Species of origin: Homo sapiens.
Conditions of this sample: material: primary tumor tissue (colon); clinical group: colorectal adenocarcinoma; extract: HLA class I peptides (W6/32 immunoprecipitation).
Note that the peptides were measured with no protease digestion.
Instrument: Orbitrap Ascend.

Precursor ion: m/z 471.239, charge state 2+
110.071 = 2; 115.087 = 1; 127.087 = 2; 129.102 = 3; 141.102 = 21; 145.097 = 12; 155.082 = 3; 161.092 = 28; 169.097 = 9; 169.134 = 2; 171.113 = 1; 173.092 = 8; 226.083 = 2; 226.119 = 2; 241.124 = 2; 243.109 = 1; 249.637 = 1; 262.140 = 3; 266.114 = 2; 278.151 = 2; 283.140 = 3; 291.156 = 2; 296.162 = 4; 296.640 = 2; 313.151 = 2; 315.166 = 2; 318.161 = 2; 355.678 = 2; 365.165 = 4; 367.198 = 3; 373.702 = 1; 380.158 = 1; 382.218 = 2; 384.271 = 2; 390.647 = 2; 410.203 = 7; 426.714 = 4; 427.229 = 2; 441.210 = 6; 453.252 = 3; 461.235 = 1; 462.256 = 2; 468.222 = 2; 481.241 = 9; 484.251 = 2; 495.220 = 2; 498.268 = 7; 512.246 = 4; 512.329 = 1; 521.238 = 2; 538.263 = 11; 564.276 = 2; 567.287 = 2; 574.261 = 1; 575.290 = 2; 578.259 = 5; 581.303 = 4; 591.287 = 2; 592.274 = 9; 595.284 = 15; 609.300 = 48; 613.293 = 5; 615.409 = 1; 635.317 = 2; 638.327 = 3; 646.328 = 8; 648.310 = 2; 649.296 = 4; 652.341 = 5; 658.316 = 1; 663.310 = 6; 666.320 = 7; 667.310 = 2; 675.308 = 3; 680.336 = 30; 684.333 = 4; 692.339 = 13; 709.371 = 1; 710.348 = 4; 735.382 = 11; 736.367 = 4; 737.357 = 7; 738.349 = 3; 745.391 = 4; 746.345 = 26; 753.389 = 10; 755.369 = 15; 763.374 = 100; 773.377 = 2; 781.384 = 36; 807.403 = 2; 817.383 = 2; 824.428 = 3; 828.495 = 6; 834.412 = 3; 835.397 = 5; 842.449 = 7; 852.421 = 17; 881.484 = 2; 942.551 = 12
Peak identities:
a2+ 141.10
int. AT-CO 145.10
int. AT-H2O 155.08
y2+ 161.09
b2+ 169.10
int. AT 173.09
int. NQ 243.11
y3+ 262.14
int. PPT-H2O 278.15
int. PPT 296.16
int. PTN 313.15
y4-H2O+ 315.17
b4+ 367.20
int. PPTN 410.20
int. PTNQ 441.21
y5+ 461.24
b5+ 481.24
int. PTNQA 512.25
int. PPTNQ 538.26
a6+ 581.30
b6-H2O+ 591.29
b6-NH3+ 592.27
b6+ 609.30
int. PTNQAT 613.29
a7+ 652.34
y7-H2O+ 658.32
b7-NH3+ 663.31
b7+ 680.34
a8+ 753.39
y8-H2O+ 755.37
b8-H2O+ 763.37
y8+ 773.38
b8+ 781.38
a9+ 824.43
b9-H2O+ 834.41
b9-NH3+ 835.40
b9+ 852.42
Proposed sequence: APPTNQATAA
Probability: 0.60
Could also be: PPTNQATAAA 0.35
Another sequence also explains some of the peaks.
Observed mass: 940.463 Da